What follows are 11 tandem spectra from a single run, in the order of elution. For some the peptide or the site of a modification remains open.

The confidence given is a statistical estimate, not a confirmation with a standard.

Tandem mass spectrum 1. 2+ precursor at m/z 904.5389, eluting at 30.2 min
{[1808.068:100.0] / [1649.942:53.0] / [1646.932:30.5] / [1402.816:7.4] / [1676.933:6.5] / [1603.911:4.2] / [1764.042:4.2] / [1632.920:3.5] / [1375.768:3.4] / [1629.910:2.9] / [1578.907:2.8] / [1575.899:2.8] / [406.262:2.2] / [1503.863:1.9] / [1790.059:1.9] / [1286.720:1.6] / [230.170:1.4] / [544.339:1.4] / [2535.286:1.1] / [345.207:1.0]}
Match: (+304.21)-TPAK(+304.21)EEAK(+304.21) plus a sodium ion in place of a proton (+21.982 Da), site not determined 0.40
Ions assigned:
* 1402.816 = y7
* 406.262 = b1
* 1286.720 = b6
* 1808.068 = prec

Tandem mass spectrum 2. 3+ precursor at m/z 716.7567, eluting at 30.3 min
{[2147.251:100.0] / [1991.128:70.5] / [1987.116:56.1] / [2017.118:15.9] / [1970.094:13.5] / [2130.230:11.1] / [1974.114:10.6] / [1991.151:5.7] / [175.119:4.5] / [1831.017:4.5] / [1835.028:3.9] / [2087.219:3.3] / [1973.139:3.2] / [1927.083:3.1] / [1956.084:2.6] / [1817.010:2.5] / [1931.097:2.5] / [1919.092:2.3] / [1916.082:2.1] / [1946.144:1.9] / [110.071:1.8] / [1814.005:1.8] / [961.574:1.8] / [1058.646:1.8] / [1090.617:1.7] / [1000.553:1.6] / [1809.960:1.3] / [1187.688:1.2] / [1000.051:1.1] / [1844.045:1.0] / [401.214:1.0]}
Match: (+304.21)-GK(+304.21)LEEQK(+304.21)PER with a sodium ion in place of a proton (+21.982 Da); the site is not settled 0.40
Ions assigned:
* 175.119 = y1
* 401.214 = y3
* 961.574 = y5
* 1090.617 = y6
* 1058.646 = b4
* 1187.688 = b5

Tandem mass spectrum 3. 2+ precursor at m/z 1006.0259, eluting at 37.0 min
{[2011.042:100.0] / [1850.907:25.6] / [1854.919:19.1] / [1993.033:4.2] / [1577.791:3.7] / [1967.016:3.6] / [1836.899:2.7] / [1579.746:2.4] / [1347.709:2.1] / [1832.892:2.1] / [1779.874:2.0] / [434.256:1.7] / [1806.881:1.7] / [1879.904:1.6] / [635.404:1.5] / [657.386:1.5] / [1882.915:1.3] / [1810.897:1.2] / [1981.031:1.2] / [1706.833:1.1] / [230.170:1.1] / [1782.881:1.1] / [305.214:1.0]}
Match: (+304.21)-ETESSSASAVTPSK(+304.21) and a sodium ion in place of a proton (+21.982 Da), position not fixed by the fragments 0.40
Ions assigned:
* 635.404 = y3
* 1577.791 = y13
* 434.256 = b1
* 2011.042 = prec
* 305.214 = cleaved tag

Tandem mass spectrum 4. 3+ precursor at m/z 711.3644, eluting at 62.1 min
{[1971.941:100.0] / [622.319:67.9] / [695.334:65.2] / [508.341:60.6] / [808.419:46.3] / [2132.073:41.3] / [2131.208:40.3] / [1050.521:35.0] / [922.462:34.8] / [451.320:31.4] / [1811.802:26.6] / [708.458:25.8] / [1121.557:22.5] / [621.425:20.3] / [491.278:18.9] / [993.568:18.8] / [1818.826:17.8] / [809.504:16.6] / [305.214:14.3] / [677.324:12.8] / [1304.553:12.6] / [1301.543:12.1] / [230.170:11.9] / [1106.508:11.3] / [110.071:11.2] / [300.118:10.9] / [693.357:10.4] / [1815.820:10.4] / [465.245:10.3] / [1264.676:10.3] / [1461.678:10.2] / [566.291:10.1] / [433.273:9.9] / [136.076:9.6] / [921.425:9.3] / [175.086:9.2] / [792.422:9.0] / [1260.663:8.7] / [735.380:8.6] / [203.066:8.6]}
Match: no reliable match

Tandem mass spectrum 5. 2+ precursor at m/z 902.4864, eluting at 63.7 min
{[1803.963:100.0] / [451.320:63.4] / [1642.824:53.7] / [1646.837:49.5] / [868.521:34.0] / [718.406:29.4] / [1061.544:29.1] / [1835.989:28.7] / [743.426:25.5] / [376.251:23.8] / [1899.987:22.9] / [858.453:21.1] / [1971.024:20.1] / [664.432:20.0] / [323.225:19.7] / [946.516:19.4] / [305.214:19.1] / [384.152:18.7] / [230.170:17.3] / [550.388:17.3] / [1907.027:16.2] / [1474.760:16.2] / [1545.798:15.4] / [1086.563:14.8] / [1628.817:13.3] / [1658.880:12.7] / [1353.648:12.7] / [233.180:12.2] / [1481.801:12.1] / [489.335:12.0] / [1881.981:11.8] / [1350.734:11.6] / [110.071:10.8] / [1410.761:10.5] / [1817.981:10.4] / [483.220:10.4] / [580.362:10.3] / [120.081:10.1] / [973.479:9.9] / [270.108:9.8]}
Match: (+304.21)-ALNDLDDYEK(+304.21) 0.99
Molecular formula: C67[13C]14H128N14[15N]4O27
Monoisotopic mass: 1802.9547 Da
Explained intensity: 45%
Organism: Rattus norvegicus
Ions assigned:
* 451.320 = y1
* 580.362 = y2
* 743.426 = y3
* 858.453 = y4
* 973.479 = y5
* 1086.563 = y6
* 376.251 = b1
* 489.335 = b2
* 718.406 = b4
* 946.516 = b6
* 1061.544 = b7
* 1353.648 = b9
* 1803.963 = prec
* 305.214 = cleaved tag

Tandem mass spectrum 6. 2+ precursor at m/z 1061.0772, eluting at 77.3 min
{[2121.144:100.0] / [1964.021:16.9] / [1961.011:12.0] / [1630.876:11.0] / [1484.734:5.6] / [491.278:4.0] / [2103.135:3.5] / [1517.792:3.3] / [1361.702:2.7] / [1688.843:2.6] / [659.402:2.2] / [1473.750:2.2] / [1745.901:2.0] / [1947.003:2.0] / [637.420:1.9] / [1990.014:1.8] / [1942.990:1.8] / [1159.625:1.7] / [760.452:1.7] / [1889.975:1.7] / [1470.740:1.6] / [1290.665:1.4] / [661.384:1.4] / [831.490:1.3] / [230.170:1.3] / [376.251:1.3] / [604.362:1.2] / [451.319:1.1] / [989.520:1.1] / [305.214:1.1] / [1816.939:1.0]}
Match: (+304.21)-ADIGVAMGIAGSDVSK(+304.21) and a sodium ion in place of a proton (+21.982 Da), position not fixed by the fragments 0.90
Organism: Rattus norvegicus
Ions assigned:
* 451.319 = y1
* 637.420 = y3
* 989.520 = y7
* 1159.625 = y9
* 1290.665 = y10
* 1361.702 = y11
* 1517.792 = y13
* 1630.876 = y14
* 1745.901 = y15
* 376.251 = b1
* 491.278 = b2
* 604.362 = b3
* 661.384 = b4
* 760.452 = b5
* 831.490 = b6
* 1484.734 = b13
* 2121.144 = prec
* 305.214 = cleaved tag

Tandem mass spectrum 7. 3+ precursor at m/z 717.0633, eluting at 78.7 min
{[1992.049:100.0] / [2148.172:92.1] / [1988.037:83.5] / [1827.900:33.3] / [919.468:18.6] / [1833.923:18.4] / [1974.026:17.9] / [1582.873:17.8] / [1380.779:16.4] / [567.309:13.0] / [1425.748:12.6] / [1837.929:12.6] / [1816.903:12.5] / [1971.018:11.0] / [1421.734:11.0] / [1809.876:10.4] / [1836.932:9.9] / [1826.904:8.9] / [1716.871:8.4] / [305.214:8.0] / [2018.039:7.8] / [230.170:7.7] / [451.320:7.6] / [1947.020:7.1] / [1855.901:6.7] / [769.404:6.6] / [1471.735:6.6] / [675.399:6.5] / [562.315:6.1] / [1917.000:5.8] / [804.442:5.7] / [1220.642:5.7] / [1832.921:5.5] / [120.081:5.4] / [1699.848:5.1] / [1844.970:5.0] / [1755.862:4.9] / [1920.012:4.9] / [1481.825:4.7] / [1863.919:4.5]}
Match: (+304.21)-FDTTPNELVQLNK(+304.21) plus a sodium ion in place of a proton (+21.982 Da), site not determined 0.40
Ions assigned:
* 451.320 = y1
* 1380.779 = y9
* 1481.825 = y10
* 1582.873 = y11
* 567.309 = b2
* 769.404 = b4
* 1471.735 = b10
* 120.081 = immonium F
* 305.214 = cleaved tag

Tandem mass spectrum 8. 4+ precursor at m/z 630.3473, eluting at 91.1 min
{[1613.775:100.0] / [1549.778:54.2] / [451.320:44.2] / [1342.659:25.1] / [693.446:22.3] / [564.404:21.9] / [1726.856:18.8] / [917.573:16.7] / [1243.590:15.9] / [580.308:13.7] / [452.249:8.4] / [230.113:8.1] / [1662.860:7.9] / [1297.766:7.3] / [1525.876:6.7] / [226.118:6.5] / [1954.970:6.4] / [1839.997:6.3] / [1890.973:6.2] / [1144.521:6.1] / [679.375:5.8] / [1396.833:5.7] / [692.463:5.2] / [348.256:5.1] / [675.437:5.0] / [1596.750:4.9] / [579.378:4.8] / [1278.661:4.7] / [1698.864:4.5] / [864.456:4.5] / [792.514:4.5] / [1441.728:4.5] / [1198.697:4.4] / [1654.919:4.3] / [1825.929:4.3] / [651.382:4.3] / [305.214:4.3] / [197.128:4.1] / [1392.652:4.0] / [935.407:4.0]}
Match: (+304.21)-M(+15.99)QVNAEEVVVGDLVEIK(+304.21) + a sodium ion in place of a proton (+21.982 Da) (site open) 0.90
Organism: Rattus norvegicus
Ions assigned:
* 451.320 = y1
* 564.404 = y2
* 693.446 = y3
* 792.514 = y4
* 1654.919 = y12
* 1839.997 = y14
* 452.249 = b1
* 580.308 = b2
* 679.375 = b3
* 864.456 = b5
* 1144.521 = b7
* 1243.590 = b8
* 1342.659 = b9
* 1441.728 = b10
* 1613.775 = b12
* 1726.856 = b13
* 1825.929 = b14
* 1954.970 = b15
* 675.437 = y3-18
* 1278.661 = b9-64
* 1549.778 = b12-64
* 1596.750 = b12-17
* 1662.860 = b13-64
* 1890.973 = b15-64
* 651.382 = a3
* 1698.864 = a13
* 305.214 = cleaved tag

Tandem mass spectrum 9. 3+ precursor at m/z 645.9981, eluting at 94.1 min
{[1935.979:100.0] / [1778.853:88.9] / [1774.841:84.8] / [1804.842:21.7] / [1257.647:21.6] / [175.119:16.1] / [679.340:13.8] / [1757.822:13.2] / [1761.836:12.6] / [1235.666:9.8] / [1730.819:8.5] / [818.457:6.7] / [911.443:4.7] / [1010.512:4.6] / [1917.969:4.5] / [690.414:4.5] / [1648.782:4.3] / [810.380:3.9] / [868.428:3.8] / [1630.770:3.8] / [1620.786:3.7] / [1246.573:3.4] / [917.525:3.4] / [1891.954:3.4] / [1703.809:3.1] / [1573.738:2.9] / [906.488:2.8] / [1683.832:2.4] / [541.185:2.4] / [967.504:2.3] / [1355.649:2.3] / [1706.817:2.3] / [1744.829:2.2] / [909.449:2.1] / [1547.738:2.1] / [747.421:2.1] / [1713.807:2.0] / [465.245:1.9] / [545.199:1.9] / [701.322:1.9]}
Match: not identified

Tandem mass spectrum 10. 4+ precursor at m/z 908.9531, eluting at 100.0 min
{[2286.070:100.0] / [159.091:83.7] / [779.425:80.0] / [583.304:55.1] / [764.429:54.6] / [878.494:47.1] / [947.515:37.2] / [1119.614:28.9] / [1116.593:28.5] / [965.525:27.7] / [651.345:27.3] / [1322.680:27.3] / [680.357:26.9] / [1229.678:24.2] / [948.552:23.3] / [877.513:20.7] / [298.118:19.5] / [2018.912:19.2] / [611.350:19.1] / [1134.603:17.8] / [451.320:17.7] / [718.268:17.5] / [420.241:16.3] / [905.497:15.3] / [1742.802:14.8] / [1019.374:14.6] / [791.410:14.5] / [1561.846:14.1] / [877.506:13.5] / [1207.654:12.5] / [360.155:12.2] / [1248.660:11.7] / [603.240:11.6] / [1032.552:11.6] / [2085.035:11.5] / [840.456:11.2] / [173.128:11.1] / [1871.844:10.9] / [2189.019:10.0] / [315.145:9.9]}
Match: (+304.21)-MNTLLANGEVPGLFEGDEYATLMTQC(+57.02)K(+304.21) with a sodium ion in place of a proton (+21.982 Da); the site is not settled 0.90
Ions assigned:
* 451.320 = y1
* 611.350 = y2
* 840.456 = y4
* 1742.802 = y12
* 1871.844 = y13
* 2018.912 = y14
* 2189.019 = y16
* 2286.070 = y17
* 651.345 = b3
* 764.429 = b4
* 877.513 = b5
* 948.552 = b6
* 1119.614 = b8
* 1248.660 = b9
* 2085.035 = b17

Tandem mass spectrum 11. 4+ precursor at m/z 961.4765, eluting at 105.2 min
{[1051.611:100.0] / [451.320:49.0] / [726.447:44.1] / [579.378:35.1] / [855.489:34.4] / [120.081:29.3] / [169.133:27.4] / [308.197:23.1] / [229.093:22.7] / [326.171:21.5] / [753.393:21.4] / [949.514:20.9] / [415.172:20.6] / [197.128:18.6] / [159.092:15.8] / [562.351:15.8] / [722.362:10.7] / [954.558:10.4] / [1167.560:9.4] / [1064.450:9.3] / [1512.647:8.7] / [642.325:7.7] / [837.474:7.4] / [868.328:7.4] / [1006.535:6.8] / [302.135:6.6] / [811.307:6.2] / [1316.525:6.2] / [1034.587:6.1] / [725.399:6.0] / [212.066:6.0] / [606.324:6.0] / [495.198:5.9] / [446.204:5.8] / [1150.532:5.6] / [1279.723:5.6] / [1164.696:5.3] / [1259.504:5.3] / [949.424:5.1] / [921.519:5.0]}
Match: NNWPPLPSNFPVGPC(+57.02)FYQDFSVDIPVEFQK(+304.21) 0.90
Molecular formula: C175[13C]7H257N39[15N]2O49S
Monoisotopic mass: 3841.8775 Da
Explained intensity: 85%
Organism: Rattus norvegicus
Ions assigned:
* 451.320 = y1
* 579.378 = y2
* 726.447 = y3
* 855.489 = y4
* 954.558 = y5
* 1051.611 = y6
* 1164.696 = y7
* 1279.723 = y8
* 229.093 = b2
* 415.172 = b3
* 722.362 = b6
* 1167.560 = b10
* 562.351 = y2-17
* 837.474 = y4-18
* 1034.587 = y6-17
* 212.066 = b2-17
* 495.198 = b4-17
* 1150.532 = b10-17
* 169.133 = internal PV-28
* 197.128 = internal PV
* 302.135 = internal SVD
* 308.197 = internal PPL
* 326.171 = internal DIP
* 446.204 = internal PSNF
* 606.324 = internal PPLPSN
* 642.325 = internal PSNFPV
* 811.307 = internal PC(+57.02)FYQD
* 120.081 = immonium F
* 159.092 = immonium W

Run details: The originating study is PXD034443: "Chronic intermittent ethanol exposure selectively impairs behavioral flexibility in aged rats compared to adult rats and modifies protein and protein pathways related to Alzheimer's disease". The sample under study is from Rattus norvegicus. Recorded for this sample: material: hippocampus; time: aged (70 weeks old at start); tmt mix: ethanol gavage and water gavage rats; fraction: 17. Digestion protease: trypsin. The mass spectrometer used for acquisition was Q Exactive HF.